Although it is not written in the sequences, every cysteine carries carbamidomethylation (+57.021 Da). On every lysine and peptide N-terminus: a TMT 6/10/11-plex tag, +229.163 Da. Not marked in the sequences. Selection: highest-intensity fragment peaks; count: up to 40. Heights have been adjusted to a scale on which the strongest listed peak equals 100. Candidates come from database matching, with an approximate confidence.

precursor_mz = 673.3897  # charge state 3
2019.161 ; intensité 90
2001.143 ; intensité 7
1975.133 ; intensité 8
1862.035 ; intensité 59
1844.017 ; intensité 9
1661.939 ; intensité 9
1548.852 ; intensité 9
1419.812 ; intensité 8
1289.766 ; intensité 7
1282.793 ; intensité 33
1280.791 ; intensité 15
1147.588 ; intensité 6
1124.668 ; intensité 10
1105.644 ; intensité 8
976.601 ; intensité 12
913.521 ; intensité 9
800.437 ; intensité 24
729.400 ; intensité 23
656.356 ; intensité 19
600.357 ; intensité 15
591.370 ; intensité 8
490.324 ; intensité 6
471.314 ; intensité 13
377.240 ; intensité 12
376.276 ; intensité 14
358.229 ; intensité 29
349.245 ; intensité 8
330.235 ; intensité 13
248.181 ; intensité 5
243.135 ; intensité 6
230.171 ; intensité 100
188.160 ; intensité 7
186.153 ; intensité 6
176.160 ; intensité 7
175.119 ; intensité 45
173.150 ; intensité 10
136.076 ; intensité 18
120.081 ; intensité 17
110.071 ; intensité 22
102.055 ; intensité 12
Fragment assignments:
175.119 y(1)
976.601 y(6)
1105.644 y(7)
1289.766 y(9)
358.229 b(1)
471.314 b(2)
600.357 b(3)
729.400 b(4)
800.437 b(5)
913.521 b(6)
330.235 a(1)
102.055 immonium E
230.171 intact tag
Best hit: QLEEALETLKTER (99%)
Mods: only the fixed ones | Chemical formula: C82[13C]8H154N20[15N]2O29 | Matched intensity: 42% | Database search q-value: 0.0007 | Species: Homo sapiens | Observed mass: 2017.147 Da

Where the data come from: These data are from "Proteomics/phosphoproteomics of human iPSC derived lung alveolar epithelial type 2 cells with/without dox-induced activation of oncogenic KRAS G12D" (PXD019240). The analysed material came from Homo sapiens. Experimental condition: strain: iPSC line with NKX2-1 GFP and SFTPC tdTomato reporters; material: iPSC-derived alveolar epithelial type 2 cells; genotype: doxycycline-inducible KRAS G12D in AAVS1; extract: whole proteome; tmt mix: doxycycline vs vehicle. Proteins were cut into peptides with trypsin. Data were collected on Q Exactive HF-X. Charge deconvolution was applied to those fragments whose charge was readable.